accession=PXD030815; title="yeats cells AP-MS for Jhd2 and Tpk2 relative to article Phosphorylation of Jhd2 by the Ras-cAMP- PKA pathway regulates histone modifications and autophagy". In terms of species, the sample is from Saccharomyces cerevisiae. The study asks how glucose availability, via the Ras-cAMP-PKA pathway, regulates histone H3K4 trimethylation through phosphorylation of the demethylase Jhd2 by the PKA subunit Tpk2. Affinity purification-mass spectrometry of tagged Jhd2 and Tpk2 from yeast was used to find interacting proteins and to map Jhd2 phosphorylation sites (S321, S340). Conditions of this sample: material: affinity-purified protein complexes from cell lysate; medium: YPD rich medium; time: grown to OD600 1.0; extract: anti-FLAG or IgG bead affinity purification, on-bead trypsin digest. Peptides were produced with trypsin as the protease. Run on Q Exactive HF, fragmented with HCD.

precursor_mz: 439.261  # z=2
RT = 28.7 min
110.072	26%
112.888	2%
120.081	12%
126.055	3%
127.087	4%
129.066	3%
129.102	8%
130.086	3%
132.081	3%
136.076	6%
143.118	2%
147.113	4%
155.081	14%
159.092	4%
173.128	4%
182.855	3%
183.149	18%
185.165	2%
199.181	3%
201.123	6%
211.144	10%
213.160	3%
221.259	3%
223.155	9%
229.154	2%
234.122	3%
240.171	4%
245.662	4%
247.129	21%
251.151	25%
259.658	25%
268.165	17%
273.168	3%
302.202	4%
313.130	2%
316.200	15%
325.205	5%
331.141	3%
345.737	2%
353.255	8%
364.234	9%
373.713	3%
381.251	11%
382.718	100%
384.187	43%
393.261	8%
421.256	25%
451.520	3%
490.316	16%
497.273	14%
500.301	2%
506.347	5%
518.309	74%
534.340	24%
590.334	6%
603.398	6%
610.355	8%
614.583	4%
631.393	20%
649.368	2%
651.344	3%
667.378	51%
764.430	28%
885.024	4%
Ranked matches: {"LPGIIHID": 0.99}
Modifications: none; Chemical formula: C41H68N10O11; Monoisotopic mass: 876.5069 Da; Bonds covered: 6 of 7; Protein: NADPH-dependent alpha-keto amide reductase (YDL124W, Q07551); Species: Saccharomyces cerevisiae; Peptide ends: one end was not made by the enzyme
Peak identities: 110.072 -> imm H, 127.087 -> internal PG-CO, 155.081 -> internal PG, 183.149 -> a2, 211.144 -> b2, 223.155 -> internal IH-CO, 240.171 -> a3, 247.129 -> y2, 251.151 -> internal IH, 268.165 -> b3, 316.200 -> b6^2, 353.255 -> a4, 364.234 -> internal IIH, 373.713 -> y7-H2O^2, 381.251 -> b4, 382.718 -> y7^2, 384.187 -> y3, 421.256 -> internal GIIH, 497.273 -> y4, 518.309 -> internal PGIIH, 603.398 -> a6, 610.355 -> y5, 631.393 -> b6, 649.368 -> y6-H2O, 667.378 -> y6, 764.430 -> y7